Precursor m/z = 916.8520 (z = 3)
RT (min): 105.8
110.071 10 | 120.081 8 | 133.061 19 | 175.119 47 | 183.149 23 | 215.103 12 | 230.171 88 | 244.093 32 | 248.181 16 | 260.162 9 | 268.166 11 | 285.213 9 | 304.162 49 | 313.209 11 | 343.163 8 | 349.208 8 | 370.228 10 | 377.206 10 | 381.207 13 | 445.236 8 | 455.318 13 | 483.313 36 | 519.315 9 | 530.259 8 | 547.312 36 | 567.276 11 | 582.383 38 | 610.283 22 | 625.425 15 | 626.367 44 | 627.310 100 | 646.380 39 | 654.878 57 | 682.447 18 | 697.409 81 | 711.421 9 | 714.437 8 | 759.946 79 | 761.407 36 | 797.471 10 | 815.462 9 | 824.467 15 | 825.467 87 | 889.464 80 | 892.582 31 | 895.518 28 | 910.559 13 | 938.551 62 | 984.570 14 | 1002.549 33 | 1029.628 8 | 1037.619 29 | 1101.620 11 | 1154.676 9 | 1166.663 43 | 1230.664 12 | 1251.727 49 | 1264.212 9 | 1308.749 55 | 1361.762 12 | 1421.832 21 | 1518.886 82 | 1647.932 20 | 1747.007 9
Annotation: {"y1 +R": 175.119, "y2 +E": 304.162, "y4 +PE": 530.259, "y5 +P": 627.310, "y6 +K(tmt)": 984.570, "y8 +GL": 1154.676, "y9 +P": 1251.727, "y9++": 626.367, "y10 +G": 1308.749, "y10++": 654.878, "y11 +L": 1421.832, "y11++": 711.421, "y12 +P": 1518.886, "y12++": 759.946, "y13 +E": 1647.932, "y13++": 824.467, "y14 +V": 1747.007, "b1 +(tmt)-M(ox)": 377.206, "b3 +GL": 547.312, "b4 +V": 646.380, "b5 +D": 761.407, "b6 +Q": 889.464, "b7 +L": 1002.549, "b8 +V": 1101.620, "b9 +E": 1230.664, "y5-NH3": 610.283, "y13-H2O++": 815.462, "b2-CH4SO": 370.228, "b3-CH4SO": 483.313, "b4-CH4SO": 582.383, "b5-CH4SO": 697.409, "b6-CH4SO": 825.467, "b7-CH4SO": 938.551, "b8-CH4SO": 1037.619, "b9-CH4SO": 1166.663, "a1": 349.208, "a3": 519.315, "precursor-CH4SO+++": 895.518, "int(VD)": 215.103, "int(DQ)": 244.093, "int(PLG)": 268.166, "int(VDQ)": 343.163, "int(K(tmt)P)": 455.318, "int(PGLK(tmt))": 625.425, "whole tag": 230.171}
Rank 1: (tmt)-M(ox)GLVDQLVEPLGPGLK(tmt)PPEER (99%)
PTMs: a TMT 6/10/11-plex tag on the N-terminus, oxidation on M1 and a TMT 6/10/11-plex tag on K16
Chemical formula: C117[13C]8H208N28[15N]2O36S
Monoisotopic mass: 2747.5297 Da
Error: +1.6 ppm
Backbone bonds with an ion: 17 of 20
Source protein: Trifunctional enzyme subunit alpha, mitochondrial (HADHA, P40939)
Position in protein: 215-235
Precursor neutral mass: 2747.534 Da

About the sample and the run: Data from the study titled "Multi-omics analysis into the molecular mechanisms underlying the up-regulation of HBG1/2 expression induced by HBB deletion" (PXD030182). The biological source of the sample is Homo sapiens. Sample conditions: strain: HUDEP2; material: cells; mixed conditions: wild type and HBB knockout. The digesting enzyme was trypsin. Measured on LTQ Orbitrap (HCD).